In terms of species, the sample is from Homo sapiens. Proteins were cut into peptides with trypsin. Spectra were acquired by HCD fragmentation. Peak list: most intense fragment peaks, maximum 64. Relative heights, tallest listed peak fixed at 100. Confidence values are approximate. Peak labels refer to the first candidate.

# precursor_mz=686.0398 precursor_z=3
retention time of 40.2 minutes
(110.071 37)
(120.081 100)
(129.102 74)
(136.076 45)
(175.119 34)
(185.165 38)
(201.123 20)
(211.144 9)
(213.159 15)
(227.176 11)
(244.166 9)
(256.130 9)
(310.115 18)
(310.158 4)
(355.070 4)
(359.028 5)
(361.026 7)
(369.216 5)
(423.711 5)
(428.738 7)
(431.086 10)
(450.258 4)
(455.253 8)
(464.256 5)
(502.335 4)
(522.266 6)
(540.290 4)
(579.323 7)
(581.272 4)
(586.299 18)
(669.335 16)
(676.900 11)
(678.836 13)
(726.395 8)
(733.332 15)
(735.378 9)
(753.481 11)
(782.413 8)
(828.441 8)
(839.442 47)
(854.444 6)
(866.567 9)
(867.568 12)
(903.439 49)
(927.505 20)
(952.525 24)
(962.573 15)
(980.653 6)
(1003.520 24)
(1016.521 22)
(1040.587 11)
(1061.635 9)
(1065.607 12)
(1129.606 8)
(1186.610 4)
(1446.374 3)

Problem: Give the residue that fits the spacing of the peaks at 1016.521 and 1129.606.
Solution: Taking the difference yields 113.085, in agreement with leucine or isoleucine (L/I), residue mass 113.084.

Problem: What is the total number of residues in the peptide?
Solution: 17 residues.

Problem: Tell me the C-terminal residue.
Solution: Arginine, R.

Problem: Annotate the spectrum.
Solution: {"175.119": "y1", "586.299": "y4", "733.332": "y5", "423.711": "y6(2+)", "903.439": "y7", "1016.521": "y8", "1129.606": "y9", "213.159": "b2", "428.738": "b7(2+)", "927.505": "b8", "464.256": "b8(2+)", "1040.587": "b9", "669.335": "y5-64", "782.413": "y6-64", "952.525": "y8-64", "1065.607": "y9-64", "839.442": "b7-17", "455.253": "b8-18(2+)", "185.165": "a2", "227.176": "int LI", "120.081": "imm(F)", "136.076": "imm(Y)"}

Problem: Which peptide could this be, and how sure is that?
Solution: IVNKWNTALIGLM[+15.9949]TYFR
Probability correct: 99%

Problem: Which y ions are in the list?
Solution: y1, y4, y5, y6, y7, y8 and y9.

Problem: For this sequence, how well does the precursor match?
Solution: That is an error of 0.0 ppm, since the calculated m/z is 686.0398.